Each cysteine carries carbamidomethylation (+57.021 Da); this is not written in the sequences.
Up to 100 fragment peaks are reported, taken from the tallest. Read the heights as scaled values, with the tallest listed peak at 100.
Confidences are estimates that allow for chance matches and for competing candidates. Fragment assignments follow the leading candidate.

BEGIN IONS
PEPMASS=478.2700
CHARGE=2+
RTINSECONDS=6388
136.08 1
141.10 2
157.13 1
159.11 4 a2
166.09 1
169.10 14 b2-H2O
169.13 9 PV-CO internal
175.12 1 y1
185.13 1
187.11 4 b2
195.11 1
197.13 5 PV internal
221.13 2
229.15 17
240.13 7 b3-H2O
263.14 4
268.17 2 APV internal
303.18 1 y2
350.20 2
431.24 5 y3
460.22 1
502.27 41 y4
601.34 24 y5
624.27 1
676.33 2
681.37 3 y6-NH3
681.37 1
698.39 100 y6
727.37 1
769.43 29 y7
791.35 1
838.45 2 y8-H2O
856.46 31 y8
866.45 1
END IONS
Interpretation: VSAPVAQQR (near certain)
Modifications: none
Formula: C40H70N14O13
Theoretical neutral mass: 954.5247 Da
Intensity explained: 87%
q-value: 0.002
Source protein: Cell division protein FtsZ (ftsZ, A0A0V8RRM9)
Protein positions: 328-336
Taxon: Schaalia odontolytica
Residues whose order the peaks leave open: none

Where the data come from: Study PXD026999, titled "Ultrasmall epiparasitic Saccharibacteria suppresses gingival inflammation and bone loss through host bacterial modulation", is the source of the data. The analysed material came from Schaalia odontolytica. Sample details: material: cell wall; medium: brain heart infusion (BHI) broth; time: 24 h growth; extract: mutanolysin-released cell wall proteins. Digestion was done with trypsin. Note that the instrument was Orbitrap Fusion.